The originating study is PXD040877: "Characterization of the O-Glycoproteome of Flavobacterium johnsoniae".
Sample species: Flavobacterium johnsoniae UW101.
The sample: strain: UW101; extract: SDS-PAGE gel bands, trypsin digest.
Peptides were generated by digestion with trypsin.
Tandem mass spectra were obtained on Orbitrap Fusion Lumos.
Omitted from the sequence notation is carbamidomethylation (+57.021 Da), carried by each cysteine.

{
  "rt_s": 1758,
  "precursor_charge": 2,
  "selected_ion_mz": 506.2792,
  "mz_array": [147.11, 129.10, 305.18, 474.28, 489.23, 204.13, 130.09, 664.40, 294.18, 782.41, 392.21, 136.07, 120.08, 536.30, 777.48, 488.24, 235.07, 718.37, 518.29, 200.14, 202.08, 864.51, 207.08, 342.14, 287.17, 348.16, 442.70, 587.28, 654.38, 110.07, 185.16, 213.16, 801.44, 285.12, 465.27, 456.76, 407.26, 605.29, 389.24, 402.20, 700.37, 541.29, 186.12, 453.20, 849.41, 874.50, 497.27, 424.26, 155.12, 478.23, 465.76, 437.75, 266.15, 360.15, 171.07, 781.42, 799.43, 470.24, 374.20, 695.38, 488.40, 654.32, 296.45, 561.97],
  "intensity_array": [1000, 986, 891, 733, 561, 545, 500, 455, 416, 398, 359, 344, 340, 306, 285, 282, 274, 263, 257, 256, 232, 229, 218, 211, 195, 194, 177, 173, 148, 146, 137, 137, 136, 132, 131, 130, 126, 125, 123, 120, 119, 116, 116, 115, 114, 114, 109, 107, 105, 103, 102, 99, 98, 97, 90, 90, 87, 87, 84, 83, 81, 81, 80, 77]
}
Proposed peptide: M(ox)SIKELFK
P(correct): 99%
Also possible: none in contention
Mods: oxidation on M1
Elemental formula: C46H78N10O13S
Theoretical neutral mass: 1010.5471 Da
Precursor mass error: -3.2 ppm
Bonds covered: 7 of 7
Ion assignments: Imm-F 120.08; y1-H2O 129.10; y1-NH3 130.09; y1 147.11; b2-CH4SO 171.07; a2 207.08; b2 235.07; y2 294.18; b3 348.16; y6++ 389.24; y3 407.26; precursor-CH4SO++ 474.28; precursor-H2O++ 497.27; y4-H2O 518.29; y4 536.30; b5-CH4SO 541.29; b5-H2O 587.28; b5 605.29; b6-CH4SO 654.38; y5 664.40; b6-H2O 700.37; b6 718.37; y6 777.48; b7-CH4SO 801.44; y7 864.51